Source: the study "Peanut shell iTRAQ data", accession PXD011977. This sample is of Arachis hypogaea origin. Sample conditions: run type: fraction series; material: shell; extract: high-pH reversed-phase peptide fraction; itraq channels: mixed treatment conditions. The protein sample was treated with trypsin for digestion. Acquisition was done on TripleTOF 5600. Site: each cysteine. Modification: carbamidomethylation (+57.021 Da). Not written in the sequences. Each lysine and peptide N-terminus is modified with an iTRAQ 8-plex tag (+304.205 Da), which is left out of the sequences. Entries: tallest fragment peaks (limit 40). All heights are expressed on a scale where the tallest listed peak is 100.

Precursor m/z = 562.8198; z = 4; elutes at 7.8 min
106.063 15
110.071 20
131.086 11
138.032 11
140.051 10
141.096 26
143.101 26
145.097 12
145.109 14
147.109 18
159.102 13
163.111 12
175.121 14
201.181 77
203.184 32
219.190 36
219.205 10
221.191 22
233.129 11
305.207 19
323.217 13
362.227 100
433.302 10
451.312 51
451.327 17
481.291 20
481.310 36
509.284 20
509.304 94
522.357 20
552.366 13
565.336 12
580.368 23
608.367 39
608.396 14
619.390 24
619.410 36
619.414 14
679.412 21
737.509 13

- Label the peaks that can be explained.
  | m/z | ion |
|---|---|
| 481.310 | a2 |
| 509.304 | b2 |
| 522.357 | y2 |
| 608.367 | b3 |
| 619.410 | y3 |
| 679.412 | b4 |

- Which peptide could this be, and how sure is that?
  GFVASNSKDDPAK
Conf.: near certain

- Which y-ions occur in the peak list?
  y2 and y3.